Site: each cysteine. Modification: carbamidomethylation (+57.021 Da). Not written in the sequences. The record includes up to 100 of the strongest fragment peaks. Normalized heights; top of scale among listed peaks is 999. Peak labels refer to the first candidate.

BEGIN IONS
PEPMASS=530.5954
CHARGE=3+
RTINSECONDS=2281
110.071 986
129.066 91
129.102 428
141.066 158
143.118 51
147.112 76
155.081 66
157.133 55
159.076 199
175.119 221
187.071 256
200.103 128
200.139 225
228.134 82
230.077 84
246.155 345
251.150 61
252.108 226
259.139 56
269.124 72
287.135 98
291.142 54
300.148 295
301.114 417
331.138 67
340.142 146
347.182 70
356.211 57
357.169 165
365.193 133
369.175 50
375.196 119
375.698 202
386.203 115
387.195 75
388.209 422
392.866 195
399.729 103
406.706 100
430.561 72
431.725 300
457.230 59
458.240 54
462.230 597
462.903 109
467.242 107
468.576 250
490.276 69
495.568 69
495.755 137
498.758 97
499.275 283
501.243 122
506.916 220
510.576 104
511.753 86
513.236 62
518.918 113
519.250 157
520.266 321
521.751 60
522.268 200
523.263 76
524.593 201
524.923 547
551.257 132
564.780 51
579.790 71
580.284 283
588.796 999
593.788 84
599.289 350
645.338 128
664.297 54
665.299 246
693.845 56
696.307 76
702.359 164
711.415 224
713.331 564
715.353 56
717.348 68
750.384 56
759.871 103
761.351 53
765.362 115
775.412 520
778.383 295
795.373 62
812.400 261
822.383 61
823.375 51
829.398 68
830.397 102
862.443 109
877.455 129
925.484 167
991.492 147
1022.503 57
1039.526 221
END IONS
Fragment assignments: 175.119: y1 +R, 246.155: y2 +A, 375.196: y3 +E, 462.230: y4 +S, 599.289: y5 +H, 300.148: y5++, 713.331: y6 +N, 357.169: y6++, 812.400: y7 +V, 406.706: y7++, 925.484: y8 +I, 1039.526: y9 +N, 520.266: y9++, 588.796: y10++ +H, 645.338: y11++ +I, 430.561: y11+++, 702.359: y12++ +N, 468.576: y12+++, 759.871: y13++ +D, 506.916: y13+++, 187.071: b2 +AD, 301.114: b3 +N, 551.257: b5 +IH, 665.299: b6 +N, 778.383: b7 +I, 877.455: b8 +V, 991.492: b9 +N, 564.780: b10++ +H, 291.142: y5-H2O++, 696.307: y6-NH3, 795.373: y7-NH3, 1022.503: y9-NH3, 511.753: y9-NH3++, 579.790: y10-H2O++, 580.284: y10-NH3++, 693.845: y12-NH3++, 761.351: b7-NH3, 159.076: a2, 523.263: a5, 750.384: a7, 524.593: parent-H2O+++, 524.923: parent-NH3+++, 200.139: internal NI-CO, 228.134: internal NI, 230.077: internal DN, 251.150: internal IH, 252.108: internal HN, 365.193: internal NIH, 110.071: immonium H
Putative IDs:
1) ADNIHNIVNHSEAR: 0.99
Molecular formula: C65H104N24O23
Monoisotopic mass: 1588.7706 Da
Error: -3.9 ppm
Precursor neutral mass: 1588.764 Da
Order taken from the database: none

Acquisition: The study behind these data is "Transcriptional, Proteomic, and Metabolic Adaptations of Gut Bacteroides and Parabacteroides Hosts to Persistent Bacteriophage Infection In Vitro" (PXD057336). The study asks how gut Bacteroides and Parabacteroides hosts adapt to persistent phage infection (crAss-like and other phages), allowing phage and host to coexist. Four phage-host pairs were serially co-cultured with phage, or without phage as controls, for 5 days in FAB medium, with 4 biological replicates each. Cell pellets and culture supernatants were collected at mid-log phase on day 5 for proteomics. Digestion: trypsin. These are HCD spectra acquired on Orbitrap Exploris 480.